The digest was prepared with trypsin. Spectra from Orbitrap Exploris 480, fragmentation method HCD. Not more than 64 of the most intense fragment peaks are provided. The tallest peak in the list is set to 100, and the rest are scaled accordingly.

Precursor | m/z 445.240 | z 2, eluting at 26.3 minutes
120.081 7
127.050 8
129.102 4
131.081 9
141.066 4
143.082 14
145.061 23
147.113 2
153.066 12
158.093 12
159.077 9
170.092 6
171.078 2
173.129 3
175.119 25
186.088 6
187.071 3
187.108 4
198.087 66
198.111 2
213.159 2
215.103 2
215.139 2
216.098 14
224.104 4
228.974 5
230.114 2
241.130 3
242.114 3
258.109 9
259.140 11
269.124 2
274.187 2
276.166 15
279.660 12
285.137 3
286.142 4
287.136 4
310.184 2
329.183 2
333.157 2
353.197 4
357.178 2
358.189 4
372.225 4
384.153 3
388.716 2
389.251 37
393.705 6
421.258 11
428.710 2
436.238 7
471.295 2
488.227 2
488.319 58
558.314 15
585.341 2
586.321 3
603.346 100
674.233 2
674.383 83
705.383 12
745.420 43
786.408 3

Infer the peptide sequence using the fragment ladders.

Converting the precursor at m/z 445.240 (2+) to neutral mass gives 888.465 Da.

y ladder, read from the C-terminal end, beginning with water plus a proton (19.018):
y1 175.119: +156.101 = R
y2 276.166: +101.047 = T
y3 389.251: +113.085 = L/I
y4 488.319: +99.068 = V
y5 603.346: +115.027 = D
y6 674.383: +71.037 = A
y7 745.420: +71.037 = A
The gap from the last y ion to the whole peptide (MH+) is 144.05, which corresponds to a gap consistent with G + S

For the b series, read from the N-terminus and start from a proton (1.007):
b2 145.061: +144.054 = a gap consistent with G + S
b3 216.098: +71.037 = A
b4 287.136: +71.038 = A

What the steps support is {144.054}AADVLTR; they leave the rest open. L stands for leucine or isoleucine, which have the same mass.

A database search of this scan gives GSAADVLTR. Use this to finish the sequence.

Gap 144.054 -> GS (144.053)
Calculated mass 888.466 Da; observed 888.465 Da.

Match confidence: 0.99
What each peak is:
* 603.346 = y5+
* 674.383 = y6+
* 198.087 = b3-H2O+
* 488.319 = y4+
* 745.420 = y7+
* 389.251 = y3+
* 175.119 = y1+
* 145.061 = b2+
* 276.166 = y2+
* 143.082 = internal AA
* 216.098 = b3+
* 158.093 = y1-NH3+
* 259.140 = y2-NH3+
* 131.081 = internal SA-CO
* 159.077 = internal SA
* 258.109 = internal AAD
* 127.050 = b2-H2O+
* 436.238 = p-H2O++
* 287.136 = b4+
* 372.225 = y3-NH3+
* 286.142 = internal ADV
* 187.108 = internal DV-CO
* 141.066 = internal SA-H2O
* 384.153 = b5-H2O+
* 586.321 = y5-NH3+
* 187.071 = internal AD
* 215.139 = internal LT
* 329.183 = y6-NH3++
* 357.178 = internal AADV
* 230.114 = internal SAA
* 215.103 = internal DV
* 269.124 = b4-H2O+
* 213.159 = internal VL
* 471.295 = y4-NH3+
* 585.341 = y5-H2O+